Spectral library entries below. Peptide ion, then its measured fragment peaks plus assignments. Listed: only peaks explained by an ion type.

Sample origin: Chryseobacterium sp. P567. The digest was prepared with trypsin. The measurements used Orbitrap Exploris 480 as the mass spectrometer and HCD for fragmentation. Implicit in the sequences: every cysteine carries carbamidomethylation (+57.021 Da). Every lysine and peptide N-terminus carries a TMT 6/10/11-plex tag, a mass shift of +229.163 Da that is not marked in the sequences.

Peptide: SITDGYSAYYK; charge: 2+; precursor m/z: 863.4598
	136.075|11 (Imm-Y)
	230.170|82 (tag ion)
	317.203|27 (b1)
	376.275|38 (y1)
	402.290|13 (a2)
	430.285|26 (b2)
	531.333|17 (b3)
	539.339|25 (y2)
	646.361|100 (b4)
	702.404|21 (y3)
	773.438|16 (y4)
	854.453|11 (prec-H2O++)
	860.467|11 (y5)
	866.442|8 (b6)
	1024.513|10 (b8)
	1080.556|76 (y7)
	1187.573|10 (b9)
	1195.580|25 (y8)
	1296.623|13 (y9)
Confidence: near certain

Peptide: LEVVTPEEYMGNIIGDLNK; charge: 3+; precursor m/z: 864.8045
	136.076|67 (Imm-Y)
	172.071|5 (internal-GN)
	199.108|4 (internal-TP)
	199.180|6 (internal-II-CO)
	200.139|5 (internal-NI-CO)
	201.123|2 (internal-VT)
	227.103|16 (internal-PE)
	227.175|3 (internal-II)
	228.134|4 (internal-NI)
	230.170|32 (tag ion)
	267.116|5 (internal-YM-CO)
	285.156|5 (internal-GNI)
	286.140|4 (internal-IGD)
	295.111|4 (internal-YM)
	303.112|8 (internal-MGN)
	328.150|5 (internal-TPE)
	328.186|3 (internal-EVV)
	343.254|4 (b1)
	352.133|3 (internal-YMG)
	356.145|40 (internal-PEE)
	376.276|33 (y1)
	416.197|3 (internal-MGNI)
	457.193|5 (internal-TPEE)
	472.297|10 (b2)
	473.293|3 (y2-NH3)
	490.319|29 (y2)
	519.208|8 (internal-PEEY)
	571.365|21 (b3)
	603.403|28 (y3)
	670.433|42 (b4)
	707.271|3 (internal-PEEYMG)
	718.430|15 (y4)
	743.485|3 (a5)
	753.473|11 (b5-H2O)
	757.436|3 (y5-H2O)
	758.426|5 (y5-NH3)
	771.480|100 (b5)
	775.450|77 (y5)
	870.522|2 (y6-H2O)
	871.511|3 (y6-NH3)
	888.534|61 (y6)
	997.583|14 (b7)
	1001.617|6 (y7)
	1098.626|4 (y8-NH3)
	1126.619|54 (b8)
	1172.683|9 (y9)
	1261.684|3 (a9)
	1289.683|18 (b9)
	1420.728|3 (b10)
	1477.731|3 (b11)
	1591.778|3 (b12)
Confidence: near certain

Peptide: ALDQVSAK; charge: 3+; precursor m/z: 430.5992
	159.076|5 (internal-SA)
	159.113|2 (internal-VS-CO)
	187.108|2 (internal-VS)
	224.160|1 (y2++)
	230.170|15 (tag ion)
	244.093|2 (internal-DQ)
	267.676|1 (y3++)
	273.212|4 (a1)
	301.207|18 (b1)
	359.249|1 (y1-NH3)
	376.276|52 (y1)
	386.296|3 (a2)
	414.291|22 (b2)
	447.313|45 (y2)
	516.334|4 (y3-H2O)
	529.318|91 (b3)
	534.345|100 (y3)
	615.402|1 (y4-H2O)
	629.381|16 (a4)
	633.413|9 (y4)
	639.366|2 (b4-H2O)
	640.350|3 (b4-NH3)
	657.376|76 (b4)
	728.452|2 (a5)
	756.444|4 (b5)
Confidence: near certain